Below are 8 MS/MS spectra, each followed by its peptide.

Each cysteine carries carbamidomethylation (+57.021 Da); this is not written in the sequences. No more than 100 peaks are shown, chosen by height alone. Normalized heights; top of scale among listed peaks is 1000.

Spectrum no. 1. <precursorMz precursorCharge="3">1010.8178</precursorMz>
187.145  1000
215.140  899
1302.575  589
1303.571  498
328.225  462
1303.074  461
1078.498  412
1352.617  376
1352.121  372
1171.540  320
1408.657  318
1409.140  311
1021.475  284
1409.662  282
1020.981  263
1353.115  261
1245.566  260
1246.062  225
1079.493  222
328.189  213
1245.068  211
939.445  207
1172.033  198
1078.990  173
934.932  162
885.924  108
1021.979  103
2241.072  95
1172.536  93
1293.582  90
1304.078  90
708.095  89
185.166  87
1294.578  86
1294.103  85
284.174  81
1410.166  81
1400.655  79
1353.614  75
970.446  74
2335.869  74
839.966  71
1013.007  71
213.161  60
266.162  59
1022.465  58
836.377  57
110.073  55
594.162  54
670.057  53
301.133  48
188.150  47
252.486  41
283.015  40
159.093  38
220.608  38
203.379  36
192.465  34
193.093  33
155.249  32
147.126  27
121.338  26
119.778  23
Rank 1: TILVDFWDTAGQERFQSMHASYYHK
Estimated probability: 0.90
Assigned peaks: {"110.073": "imm. H", "159.093": "imm. W", "185.166": "int LV-CO", "187.145": "a2", "188.150": "a2 M+1", "213.161": "int LV", "215.140": "b2", "266.162": "y2-H2O", "284.174": "y2", "301.133": "int YH", "328.189": "int LVD", "328.225": "b3", "934.932": "y15^2+", "939.445": "y23^3+", "970.446": "y16^2+", "1020.981": "y17^2+", "1021.475": "y17^2+ M+1", "1021.979": "y17^2+ M+2", "1078.498": "y18^2+", "1171.540": "y19^2+", "1172.033": "y19^2+ M+1", "1172.536": "y19^2+ M+2", "1245.068": "y20^2+", "1245.566": "y20^2+ M+1", "1246.062": "y20^2+ M+2", "1293.582": "y21-H2O^2+", "1302.575": "y21^2+", "1303.074": "y21^2+ M+1", "1303.571": "y21^2+ M+2", "1304.078": "y21^2+ M+3", "1352.121": "y22^2+", "1352.617": "y22^2+ M+1", "1353.115": "y22^2+ M+2", "1353.614": "y22^2+ M+3", "1408.657": "y23^2+"}

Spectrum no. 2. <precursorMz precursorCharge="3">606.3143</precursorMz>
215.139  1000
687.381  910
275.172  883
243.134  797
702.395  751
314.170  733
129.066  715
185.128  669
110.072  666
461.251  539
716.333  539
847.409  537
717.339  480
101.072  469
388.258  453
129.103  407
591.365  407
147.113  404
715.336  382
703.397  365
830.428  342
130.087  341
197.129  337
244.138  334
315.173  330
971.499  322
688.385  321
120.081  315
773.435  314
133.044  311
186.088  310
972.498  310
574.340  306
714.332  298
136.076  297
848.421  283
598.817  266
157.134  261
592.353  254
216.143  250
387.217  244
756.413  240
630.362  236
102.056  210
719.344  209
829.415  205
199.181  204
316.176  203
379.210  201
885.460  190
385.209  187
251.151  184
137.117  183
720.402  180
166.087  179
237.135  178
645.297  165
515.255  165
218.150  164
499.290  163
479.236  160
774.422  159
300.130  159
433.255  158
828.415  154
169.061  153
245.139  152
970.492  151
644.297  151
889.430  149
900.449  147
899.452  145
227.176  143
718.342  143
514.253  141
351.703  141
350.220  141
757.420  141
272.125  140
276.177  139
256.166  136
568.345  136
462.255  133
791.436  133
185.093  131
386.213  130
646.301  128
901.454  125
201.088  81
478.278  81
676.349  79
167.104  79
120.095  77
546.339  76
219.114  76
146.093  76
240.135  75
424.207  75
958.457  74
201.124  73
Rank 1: EIVLTQTGQCGNQIGAK
Estimated probability: 0.99
From protein: Tubulin beta 8B (TUBB8B, A6NNZ2)
Location: 3-19
Assigned peaks: {"101.072": "imm. Q", "102.056": "a1", "129.103": "y1-H2O", "130.087": "y1-NH3", "133.044": "imm. C(cam)", "147.113": "y1", "201.124": "y2-NH3", "215.139": "a2", "216.143": "a2 M+1", "218.150": "y2", "243.134": "b2", "244.138": "b2 M+1", "275.172": "y3", "276.177": "y3 M+1", "300.130": "int GNQ", "388.258": "y4", "424.207": "y8^2+", "499.290": "y5-NH3", "630.362": "y6", "687.381": "y7", "688.385": "y7 M+1", "847.409": "y8", "958.457": "y9-NH3"}

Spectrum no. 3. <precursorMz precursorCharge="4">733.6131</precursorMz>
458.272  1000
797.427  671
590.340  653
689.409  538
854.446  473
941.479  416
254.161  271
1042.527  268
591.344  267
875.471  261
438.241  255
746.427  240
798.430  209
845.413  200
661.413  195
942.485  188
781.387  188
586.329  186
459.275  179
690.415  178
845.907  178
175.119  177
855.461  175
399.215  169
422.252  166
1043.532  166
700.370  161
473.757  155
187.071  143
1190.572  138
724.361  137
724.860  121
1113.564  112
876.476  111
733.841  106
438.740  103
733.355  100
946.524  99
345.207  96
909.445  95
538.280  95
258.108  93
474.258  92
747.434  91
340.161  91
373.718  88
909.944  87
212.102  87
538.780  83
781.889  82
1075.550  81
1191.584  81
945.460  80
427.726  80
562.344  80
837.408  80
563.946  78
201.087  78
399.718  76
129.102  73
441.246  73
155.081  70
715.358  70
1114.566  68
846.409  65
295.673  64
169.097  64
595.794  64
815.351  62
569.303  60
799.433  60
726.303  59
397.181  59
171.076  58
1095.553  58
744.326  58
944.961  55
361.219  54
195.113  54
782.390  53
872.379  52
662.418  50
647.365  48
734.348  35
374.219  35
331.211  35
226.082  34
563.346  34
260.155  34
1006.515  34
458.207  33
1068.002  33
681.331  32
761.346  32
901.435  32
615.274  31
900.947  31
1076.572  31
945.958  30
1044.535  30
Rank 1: PRPAPAVGEAEDKENQQATSGPNQPSVR picked at isotope +1
Estimated probability: 0.90
From protein: Y-box-binding protein 3 (YBX3, P16989)
Location: 299-326
Assigned peaks: {"155.081": "int GP", "169.097": "int PA", "175.119": "y1", "187.071": "int GE", "201.087": "int EA", "212.102": "int PN", "254.161": "b2", "258.108": "int GEA", "260.155": "b5^2+", "295.673": "b6^2+", "340.161": "int PNQ", "345.207": "b7^2+", "361.219": "y3", "373.718": "b8^2+", "374.219": "b8^2+ M+1", "397.181": "int GPNQ", "399.215": "y7^2+", "399.718": "y7^2+ M+1", "422.252": "b4", "427.726": "y8^2+", "438.241": "b9^2+", "438.740": "b9^2+ M+1", "441.246": "y4-NH3", "458.272": "y4", "459.275": "y4 M+1", "473.757": "b10^2+", "474.258": "b10^2+ M+1", "538.280": "b11^2+", "538.780": "b11^2+ M+1", "562.344": "a6", "563.346": "a6 M+1", "563.946": "b16^3+", "569.303": "y5-NH3", "586.329": "y5", "590.340": "b6", "591.344": "b6 M+1", "595.794": "b12^2+", "661.413": "a7", "662.418": "a7 M+1", "689.409": "b7", "690.415": "b7 M+1", "700.370": "y6", "715.358": "b14-H2O^2+", "724.361": "b14^2+", "724.860": "b14^2+ M+1", "746.427": "b8", "747.434": "b8 M+1", "781.387": "b15^2+", "781.889": "b15^2+ M+1", "782.390": "b15^2+ M+2", "797.427": "y7", "798.430": "y7 M+1", "799.433": "y7 M+2", "845.413": "b16^2+", "854.446": "y8", "875.471": "b9", "876.476": "b9 M+1", "909.445": "b17^2+", "909.944": "b17^2+ M+1", "941.479": "y9", "942.485": "y9 M+1", "944.961": "b18^2+", "945.460": "b18^2+ M+1", "945.958": "b18^2+ M+2", "1042.527": "y10", "1043.532": "y10 M+1", "1044.535": "y10 M+2", "1075.550": "b11", "1095.553": "y11-H2O", "1113.564": "y11", "1114.566": "y11 M+1", "1190.572": "b12", "1191.584": "b12 M+1"}

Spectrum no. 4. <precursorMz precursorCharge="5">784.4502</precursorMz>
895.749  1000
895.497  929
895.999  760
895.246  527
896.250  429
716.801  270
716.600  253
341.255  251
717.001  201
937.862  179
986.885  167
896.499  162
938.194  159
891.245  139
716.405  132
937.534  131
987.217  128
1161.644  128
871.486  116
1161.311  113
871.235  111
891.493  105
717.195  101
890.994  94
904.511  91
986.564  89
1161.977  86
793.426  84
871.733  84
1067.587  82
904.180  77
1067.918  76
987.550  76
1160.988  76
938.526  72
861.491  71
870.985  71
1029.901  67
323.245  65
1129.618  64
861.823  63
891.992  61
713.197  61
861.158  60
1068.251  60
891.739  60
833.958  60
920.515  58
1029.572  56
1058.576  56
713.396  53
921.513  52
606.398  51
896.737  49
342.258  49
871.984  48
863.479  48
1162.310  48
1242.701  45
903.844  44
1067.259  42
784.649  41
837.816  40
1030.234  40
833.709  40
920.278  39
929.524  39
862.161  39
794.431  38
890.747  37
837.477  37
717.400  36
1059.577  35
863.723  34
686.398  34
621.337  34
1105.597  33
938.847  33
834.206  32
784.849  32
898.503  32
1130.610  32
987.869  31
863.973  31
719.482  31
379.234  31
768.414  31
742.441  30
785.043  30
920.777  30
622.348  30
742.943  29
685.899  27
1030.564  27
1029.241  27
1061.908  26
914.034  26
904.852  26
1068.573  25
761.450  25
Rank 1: LKVPPAINQFTQALDRQTATQLLKLAHKYRPETK
Estimated probability: 0.99
From protein: Large ribosomal subunit protein eL8 (RPL7A, P62424)
Location: 74-107
Assigned peaks: {"323.245": "b3-H2O", "341.255": "b3", "342.258": "b3 M+1", "606.398": "b6", "685.899": "y11^2+", "686.398": "y11^2+ M+1", "719.482": "b7", "742.441": "y12^2+", "742.943": "y12^2+ M+1", "761.450": "b14^2+", "793.426": "y6", "794.431": "y6 M+1", "837.477": "y21^3+", "837.816": "y21^3+ M+1", "861.158": "y22^3+", "861.491": "y22^3+ M+1", "861.823": "y22^3+ M+2", "862.161": "y22^3+ M+3", "903.844": "y23^3+", "904.180": "y23^3+ M+1", "904.511": "y23^3+ M+2", "904.852": "y23^3+ M+3", "937.534": "y24^3+", "937.862": "y24^3+ M+1", "938.194": "y24^3+ M+2", "938.526": "y24^3+ M+3", "986.564": "y25^3+", "1029.241": "y26^3+", "1029.572": "y26^3+ M+1", "1029.901": "y26^3+ M+2", "1030.234": "y26^3+ M+3", "1058.576": "y8", "1059.577": "y8 M+1", "1067.259": "y27^3+", "1067.587": "y27^3+ M+1", "1067.918": "y27^3+ M+2", "1068.251": "y27^3+ M+3", "1129.618": "y9", "1160.988": "y30^3+", "1242.701": "y10"}

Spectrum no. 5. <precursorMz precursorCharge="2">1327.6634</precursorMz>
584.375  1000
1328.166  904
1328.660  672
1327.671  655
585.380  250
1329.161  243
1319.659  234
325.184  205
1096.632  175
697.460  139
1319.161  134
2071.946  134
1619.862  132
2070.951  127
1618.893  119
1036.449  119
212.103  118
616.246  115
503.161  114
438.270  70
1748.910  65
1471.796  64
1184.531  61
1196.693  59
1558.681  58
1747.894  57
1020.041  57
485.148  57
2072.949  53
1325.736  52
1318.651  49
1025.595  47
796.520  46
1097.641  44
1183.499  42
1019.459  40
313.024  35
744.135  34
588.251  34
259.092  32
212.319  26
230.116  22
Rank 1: EDEEIYKEFFEVANDVIPNLLK
Estimated probability: 0.90
From protein: Menin (MEN1, O00255)
Location: 356-377
Assigned peaks: {"212.103": "int PN", "259.092": "int EE", "325.184": "int IPN", "438.270": "int IPNL", "485.148": "b4-H2O", "503.161": "b4", "584.375": "y5", "585.380": "y5 M+1", "588.251": "a5", "616.246": "b5", "697.460": "y6", "796.520": "y7", "1020.041": "y17^2+", "1025.595": "y9", "1036.449": "b8", "1096.632": "y10", "1097.641": "y10 M+1", "1183.499": "b9", "1318.651": "prec-H2O^2+", "1319.161": "prec-NH3^2+", "1319.659": "prec-NH3^2+ M+1", "1471.796": "y13", "1558.681": "b12", "1618.893": "y14", "1747.894": "y15", "1748.910": "y15 M+1", "2070.951": "b17", "2071.946": "b17 M+1", "2072.949": "b17 M+2"}

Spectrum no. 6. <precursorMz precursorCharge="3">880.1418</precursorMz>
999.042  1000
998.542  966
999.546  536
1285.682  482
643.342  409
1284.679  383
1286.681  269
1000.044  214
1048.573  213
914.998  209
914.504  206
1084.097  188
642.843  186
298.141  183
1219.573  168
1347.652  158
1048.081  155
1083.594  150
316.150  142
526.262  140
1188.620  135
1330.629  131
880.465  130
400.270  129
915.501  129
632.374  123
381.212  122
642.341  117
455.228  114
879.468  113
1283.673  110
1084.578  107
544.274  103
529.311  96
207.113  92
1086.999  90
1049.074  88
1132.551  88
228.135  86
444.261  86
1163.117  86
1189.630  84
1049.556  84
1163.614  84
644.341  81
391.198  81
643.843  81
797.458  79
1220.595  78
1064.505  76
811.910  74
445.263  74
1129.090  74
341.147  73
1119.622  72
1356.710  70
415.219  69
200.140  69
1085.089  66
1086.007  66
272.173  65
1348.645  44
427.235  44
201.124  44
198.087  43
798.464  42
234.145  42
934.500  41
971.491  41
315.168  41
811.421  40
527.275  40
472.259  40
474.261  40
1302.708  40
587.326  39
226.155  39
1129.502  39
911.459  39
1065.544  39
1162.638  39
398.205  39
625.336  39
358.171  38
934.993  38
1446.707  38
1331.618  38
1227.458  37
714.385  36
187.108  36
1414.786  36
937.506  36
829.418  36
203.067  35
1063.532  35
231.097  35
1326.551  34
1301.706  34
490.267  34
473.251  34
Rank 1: SVQSAAVPAPTSQLLSSLEKDEPRK
Estimated probability: 0.99
From protein: Msx2-interacting protein (SPEN, Q96T58)
Location: 309-333
Assigned peaks: {"187.108": "b2", "200.140": "int VQ-CO", "201.124": "int LS", "228.135": "int VQ", "298.141": "b3-NH3", "315.168": "b3", "358.171": "int QSAA", "400.270": "y3", "455.228": "b5-H2O", "526.262": "b6-H2O", "529.311": "y4", "544.274": "b6", "625.336": "b7-H2O", "642.341": "y11-H2O^2+", "642.843": "y11-NH3^2+", "643.342": "b7", "644.341": "b7 M+1", "811.421": "b9", "914.504": "y16^2+", "914.998": "y16^2+ M+1", "915.501": "y16^2+ M+2", "998.542": "y18^2+", "999.042": "y18^2+ M+1", "999.546": "y18^2+ M+2", "1000.044": "y18^2+ M+3", "1048.081": "y19^2+", "1083.594": "y20^2+", "1084.097": "y20^2+ M+1", "1084.578": "y9-NH3", "1162.638": "y22^2+", "1188.620": "y10", "1189.630": "y10 M+1", "1283.673": "y11-H2O", "1284.679": "y11-NH3", "1285.682": "y11-NH3 M+1", "1286.681": "y11-NH3 M+2", "1301.706": "y11", "1302.708": "y11 M+1", "1414.786": "y12"}

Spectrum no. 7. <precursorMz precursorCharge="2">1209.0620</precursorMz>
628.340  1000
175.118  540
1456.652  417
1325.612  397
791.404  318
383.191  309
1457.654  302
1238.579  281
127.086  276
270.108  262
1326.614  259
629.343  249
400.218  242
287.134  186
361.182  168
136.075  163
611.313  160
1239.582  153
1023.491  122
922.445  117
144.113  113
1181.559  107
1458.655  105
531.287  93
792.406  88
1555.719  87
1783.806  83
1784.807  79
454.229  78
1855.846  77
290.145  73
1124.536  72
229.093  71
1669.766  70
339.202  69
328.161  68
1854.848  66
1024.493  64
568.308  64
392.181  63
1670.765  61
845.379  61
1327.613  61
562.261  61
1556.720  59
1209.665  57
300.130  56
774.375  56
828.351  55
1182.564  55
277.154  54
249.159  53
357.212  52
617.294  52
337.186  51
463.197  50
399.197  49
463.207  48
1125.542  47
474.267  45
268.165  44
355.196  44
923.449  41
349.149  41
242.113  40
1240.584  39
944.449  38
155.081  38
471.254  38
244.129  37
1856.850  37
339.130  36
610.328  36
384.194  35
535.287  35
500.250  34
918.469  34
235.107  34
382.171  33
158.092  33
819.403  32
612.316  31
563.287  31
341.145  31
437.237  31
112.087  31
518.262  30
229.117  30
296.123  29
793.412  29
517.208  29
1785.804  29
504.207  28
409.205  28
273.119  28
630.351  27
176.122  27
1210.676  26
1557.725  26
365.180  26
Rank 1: (carb)-KDLYANNVMSGGTTMYPGIADR
Estimated probability: 0.99
From protein: Actin, alpha skeletal muscle (ACTA1, P68133)
Location: 293-314
Assigned peaks: {"112.087": "imm. R-NH3", "127.086": "int PG-CO", "136.075": "imm. Y", "144.113": "a1", "155.081": "int PG", "158.092": "y1-NH3", "175.118": "y1", "176.122": "y1 M+1", "229.093": "int NN", "229.117": "int DL", "235.107": "int YA", "249.159": "int LY-CO", "268.165": "int PGI", "270.108": "b2-NH3", "273.119": "y2-NH3", "277.154": "int LY", "287.134": "b2", "290.145": "y2", "300.130": "int ANN", "328.161": "int NNV", "339.202": "int PGIA", "349.149": "int YAN", "361.182": "y3", "383.191": "b3-NH3", "384.194": "b3-NH3 M+1", "392.181": "int DLY", "399.197": "int ANNV", "400.218": "b3", "454.229": "int PGIAD", "474.267": "y4", "531.287": "y5", "610.328": "y6-H2O", "611.313": "y6-NH3", "612.316": "y6-NH3 M+1", "617.294": "b5-NH3", "628.340": "y6", "629.343": "y6 M+1", "630.351": "y6 M+2", "774.375": "y7-NH3", "791.404": "y7", "792.406": "y7 M+1", "793.412": "y7 M+2", "845.379": "b7-NH3", "922.445": "y8", "923.449": "y8 M+1", "944.449": "b8-NH3", "1023.491": "y9", "1024.493": "y9 M+1", "1124.536": "y10", "1125.542": "y10 M+1", "1181.559": "y11", "1182.564": "y11 M+1", "1238.579": "y12", "1239.582": "y12 M+1", "1240.584": "y12 M+2", "1325.612": "y13", "1326.614": "y13 M+1", "1327.613": "y13 M+2", "1456.652": "y14", "1457.654": "y14 M+1", "1458.655": "y14 M+2", "1555.719": "y15", "1556.720": "y15 M+1", "1557.725": "y15 M+2", "1669.766": "y16", "1670.765": "y16 M+1", "1783.806": "y17", "1784.807": "y17 M+1", "1785.804": "y17 M+2", "1854.848": "y18", "1855.846": "y18 M+1", "1856.850": "y18 M+2"}

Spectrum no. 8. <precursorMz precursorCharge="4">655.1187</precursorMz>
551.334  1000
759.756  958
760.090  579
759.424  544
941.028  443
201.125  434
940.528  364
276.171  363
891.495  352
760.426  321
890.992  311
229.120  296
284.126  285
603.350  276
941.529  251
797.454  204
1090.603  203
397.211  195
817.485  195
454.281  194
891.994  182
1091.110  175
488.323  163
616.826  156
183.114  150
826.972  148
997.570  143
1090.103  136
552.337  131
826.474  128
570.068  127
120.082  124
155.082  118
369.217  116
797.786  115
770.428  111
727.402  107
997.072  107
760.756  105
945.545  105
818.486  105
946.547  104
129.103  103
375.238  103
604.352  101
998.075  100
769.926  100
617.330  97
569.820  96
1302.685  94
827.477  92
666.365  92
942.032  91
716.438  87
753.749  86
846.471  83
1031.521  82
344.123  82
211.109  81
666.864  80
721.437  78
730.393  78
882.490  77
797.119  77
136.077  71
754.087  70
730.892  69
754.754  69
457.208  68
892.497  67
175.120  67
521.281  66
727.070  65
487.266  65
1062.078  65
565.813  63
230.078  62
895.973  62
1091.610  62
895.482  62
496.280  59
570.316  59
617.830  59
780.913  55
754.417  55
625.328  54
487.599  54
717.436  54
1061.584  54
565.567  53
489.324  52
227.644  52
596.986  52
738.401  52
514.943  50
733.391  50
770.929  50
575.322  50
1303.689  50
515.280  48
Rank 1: EVLPGEIVEISRHNVQTLDIISR
Estimated probability: 0.99
From protein: Amidophosphoribosyltransferase (PPAT, Q06203)
Location: 249-271
Assigned peaks: {"175.120": "y1", "201.125": "a2", "211.109": "b2-H2O", "229.120": "b2", "284.126": "int PGE", "375.238": "y3", "397.211": "int LPGE", "487.266": "b13^3+", "487.599": "b13^3+ M+1", "488.323": "y4", "489.324": "y4 M+1", "496.280": "b5", "569.820": "y20^4+", "570.068": "y20^4+ M+1", "570.316": "y20^4+ M+2", "603.350": "y5", "604.352": "y5 M+1", "625.328": "b6", "716.438": "y6", "717.436": "y6 M+1", "727.070": "y19^3+", "727.402": "y19^3+ M+1", "738.401": "b7", "759.424": "y20^3+", "759.756": "y20^3+ M+1", "760.090": "y20^3+ M+2", "760.426": "y20^3+ M+3", "769.926": "y13^2+", "770.428": "y13^2+ M+1", "770.929": "y13^2+ M+2", "797.119": "y21^3+", "797.454": "y21^3+ M+1", "797.786": "y21^3+ M+2", "817.485": "y7", "818.486": "y7 M+1", "826.474": "y14^2+", "826.972": "y14^2+ M+1", "827.477": "y14^2+ M+2", "882.490": "y15-NH3^2+", "890.992": "y15^2+", "891.495": "y15^2+ M+1", "891.994": "y15^2+ M+2", "892.497": "y15^2+ M+3", "940.528": "y16^2+", "941.028": "y16^2+ M+1", "941.529": "y16^2+ M+2", "942.032": "y16^2+ M+3", "945.545": "y8", "946.547": "y8 M+1", "997.072": "y17^2+", "997.570": "y17^2+ M+1", "998.075": "y17^2+ M+2", "1061.584": "y18^2+", "1062.078": "y18^2+ M+1", "1090.103": "y19^2+", "1090.603": "y19^2+ M+1", "1091.110": "y19^2+ M+2", "1091.610": "y19^2+ M+3"}

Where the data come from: Source organism: Homo sapiens. The digesting enzyme was trypsin. Fragmentation used: HCD.